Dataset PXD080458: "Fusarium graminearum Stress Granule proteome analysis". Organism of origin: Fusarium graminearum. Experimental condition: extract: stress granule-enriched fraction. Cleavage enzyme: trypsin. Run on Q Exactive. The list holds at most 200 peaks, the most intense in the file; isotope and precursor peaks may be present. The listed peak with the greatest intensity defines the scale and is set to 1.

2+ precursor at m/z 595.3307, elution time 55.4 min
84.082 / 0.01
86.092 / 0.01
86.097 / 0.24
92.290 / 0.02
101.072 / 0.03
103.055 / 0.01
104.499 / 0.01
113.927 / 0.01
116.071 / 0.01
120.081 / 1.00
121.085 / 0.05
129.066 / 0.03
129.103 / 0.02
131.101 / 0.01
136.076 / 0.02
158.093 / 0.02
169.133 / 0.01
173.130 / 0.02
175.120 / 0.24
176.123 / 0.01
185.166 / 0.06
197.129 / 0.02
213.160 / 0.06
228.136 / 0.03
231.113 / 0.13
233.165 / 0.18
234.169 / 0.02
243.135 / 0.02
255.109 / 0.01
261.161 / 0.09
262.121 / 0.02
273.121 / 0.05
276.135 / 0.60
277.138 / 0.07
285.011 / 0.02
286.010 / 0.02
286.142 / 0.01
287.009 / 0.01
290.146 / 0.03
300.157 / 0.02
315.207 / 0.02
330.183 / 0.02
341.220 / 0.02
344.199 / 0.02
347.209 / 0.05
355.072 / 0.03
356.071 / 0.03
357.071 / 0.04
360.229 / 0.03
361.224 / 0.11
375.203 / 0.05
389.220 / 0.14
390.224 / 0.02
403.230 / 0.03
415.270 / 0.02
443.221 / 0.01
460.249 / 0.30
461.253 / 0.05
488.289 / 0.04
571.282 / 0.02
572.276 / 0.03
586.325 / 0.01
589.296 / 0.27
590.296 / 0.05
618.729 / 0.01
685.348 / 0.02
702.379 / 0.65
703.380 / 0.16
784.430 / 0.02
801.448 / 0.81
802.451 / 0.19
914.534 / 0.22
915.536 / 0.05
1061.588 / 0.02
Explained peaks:
120.08 → immonium F
801.45 → y7
702.38 → y6
276.14 → b3
460.25 → y4
589.30 → y5
175.12 → y1
86.10 → immonium L/I
914.53 → y8
802.45 → y7 isotope
233.17 → int FI-CO
703.38 → y6 isotope
389.22 → b4
361.22 → a4
261.16 → int FI
277.14 → b3 isotope
213.16 → int IV
185.17 → int IV-CO
461.25 → y4 isotope
121.09 → immonium F isotope
590.30 → y5 isotope
273.12 → y2-NH3
915.54 → y8 isotope
488.29 → b5
290.15 → y2
403.23 → y3
101.07 → a2
129.07 → b2
360.23 → int FIV
158.09 → y1-NH3
571.28 → y5-H2O
390.22 → b4 isotope
243.14 → int LE
685.35 → y6-NH3
300.16 → int LEG
234.17 → int FI-CO isotope
586.33 → precursor-H2O 2+
443.22 → y4-NH3
176.12 → y1 isotope
286.14 → int GLD
Rank 1: GAFIVLEGLDR (99%)
Molecular formula: C54H88N14O16
Bonds covered: 9 of 10
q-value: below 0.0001
Order not fixed by the main ion series: G1-A2